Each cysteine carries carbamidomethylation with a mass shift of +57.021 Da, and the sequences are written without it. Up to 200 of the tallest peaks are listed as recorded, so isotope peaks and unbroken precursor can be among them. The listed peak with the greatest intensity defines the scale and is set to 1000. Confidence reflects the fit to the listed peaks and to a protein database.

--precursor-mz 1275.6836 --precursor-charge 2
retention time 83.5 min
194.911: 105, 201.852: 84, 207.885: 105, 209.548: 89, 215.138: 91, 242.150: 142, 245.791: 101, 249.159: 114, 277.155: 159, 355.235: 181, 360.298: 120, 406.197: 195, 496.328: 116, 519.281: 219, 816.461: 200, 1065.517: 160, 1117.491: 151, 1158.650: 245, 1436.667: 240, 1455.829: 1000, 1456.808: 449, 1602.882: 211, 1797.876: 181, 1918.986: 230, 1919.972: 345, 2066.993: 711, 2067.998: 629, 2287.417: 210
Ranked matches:
1) YLELLSNDFPSITAAVSEVVNLR | good
Modified residues: none
Monoisotopic mass: 2549.3377 Da
Precursor mass error: +5.9 ppm
Explained intensity: 41%
Bonds covered: 8 of 22
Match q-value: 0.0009
Protein: Fructose-1,6-bisphosphatase class 3 (fbp, E6MHN4)
Protein positions: 15-37
Taxon: Pseudoramibacter alactolyticus
Neutral mass: 2549.353 Da
Residues the ladder does not order: Y1-L2, S6-D8, P10-I12, T13-V16, S17-R23
Identified fragments:
| m/z | ion |
|---|---|
| 1455.83 | y14 |
| 1158.65 | y11 |
| 1918.99 | y18 |
| 519.28 | b4 |
| 1602.88 | y15 |
| 816.46 | y7 |
| 406.20 | b3 |
| 277.16 | b2 |
| 242.15 | int(AAV) |
| 249.16 | a2 |
| 215.14 | int(IT) |

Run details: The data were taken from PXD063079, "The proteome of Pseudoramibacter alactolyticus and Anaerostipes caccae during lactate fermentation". The study's record names Anaerostipes caccae and Pseudoramibacter alactolyticus. Sample conditions: material: cells; time: mid-exponential phase. Peptides were generated by digestion with trypsin. Spectra from Q Exactive, fragmentation method HCD.